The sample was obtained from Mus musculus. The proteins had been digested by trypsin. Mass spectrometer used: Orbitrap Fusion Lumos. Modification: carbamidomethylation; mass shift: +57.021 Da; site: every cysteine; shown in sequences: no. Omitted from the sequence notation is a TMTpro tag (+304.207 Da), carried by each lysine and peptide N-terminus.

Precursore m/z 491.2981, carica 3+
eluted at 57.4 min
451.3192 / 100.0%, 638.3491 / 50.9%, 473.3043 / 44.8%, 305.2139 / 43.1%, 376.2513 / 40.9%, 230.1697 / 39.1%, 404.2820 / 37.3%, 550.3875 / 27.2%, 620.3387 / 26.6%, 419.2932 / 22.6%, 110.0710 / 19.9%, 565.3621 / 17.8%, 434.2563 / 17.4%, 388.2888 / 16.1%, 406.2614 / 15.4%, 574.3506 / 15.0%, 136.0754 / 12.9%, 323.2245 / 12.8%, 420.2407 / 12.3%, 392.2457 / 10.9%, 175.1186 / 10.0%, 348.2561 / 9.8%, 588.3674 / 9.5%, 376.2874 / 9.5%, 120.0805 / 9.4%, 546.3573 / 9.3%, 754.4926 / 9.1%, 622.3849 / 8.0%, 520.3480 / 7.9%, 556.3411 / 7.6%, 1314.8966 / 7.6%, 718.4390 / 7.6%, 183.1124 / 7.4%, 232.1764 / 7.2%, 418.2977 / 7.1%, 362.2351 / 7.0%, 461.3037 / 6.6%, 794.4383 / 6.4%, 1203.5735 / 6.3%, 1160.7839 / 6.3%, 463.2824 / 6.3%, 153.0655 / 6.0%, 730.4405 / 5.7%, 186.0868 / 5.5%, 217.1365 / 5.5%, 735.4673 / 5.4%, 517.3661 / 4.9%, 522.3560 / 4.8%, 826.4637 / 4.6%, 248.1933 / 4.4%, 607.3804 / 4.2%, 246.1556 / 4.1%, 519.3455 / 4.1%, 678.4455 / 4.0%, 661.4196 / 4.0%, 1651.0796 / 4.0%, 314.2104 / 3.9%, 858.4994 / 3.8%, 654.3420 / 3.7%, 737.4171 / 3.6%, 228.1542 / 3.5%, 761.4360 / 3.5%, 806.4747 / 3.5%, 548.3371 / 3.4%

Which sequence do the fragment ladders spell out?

A neutral mass of 1470.872 Da follows from the precursor at m/z 491.2981 with charge 3+.

y ladder, read from the C-terminal end, beginning with water plus a proton (19.018):
y1 451.3192: +432.3014 = K(+304.21)
y2 550.3875: +99.0683 = V
y3 678.4455: +128.0580 = Q
y4 735.4673: +57.0218 = G
MH+ exceeds the last y ion by 736.41, corresponding to a stretch of undetermined residues

Here is the b series, read from the N-terminus and starting from a proton (1.007):
b1 404.2820: +403.2747 = V with the terminal +304.21
b3 638.3491: +234.0671 = a mass that would fit M(+15.99) + S
b4 737.4171: +99.0680 = V
b5 794.4383: +57.0212 = G
Delta (MH+ - H2O - last b): 659.43 = a stretch of undetermined residues

So far the sequence reads V<gap 234.0671>VGQVK, with masses in place of the unread parts.

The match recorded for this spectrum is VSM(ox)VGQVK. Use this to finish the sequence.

- SM(ox): calculated 234.067, observed 234.0671
Calculated mass 1470.873 Da; observed 1470.872 Da.

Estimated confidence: 99%
Matched peaks: 305.21 is cleaved tag, 376.29 is a1, 404.28 is b1, 451.32 is y1, 473.30 is b2-18, 550.39 is y2, 574.35 is b3-64, 620.34 is b3-18, 638.35 is b3, 661.42 is y3-17, 678.45 is y3, 718.44 is y4-17, 730.44 is b5-64, 735.47 is y4, 737.42 is b4, 794.44 is b5, 858.50 is b6-64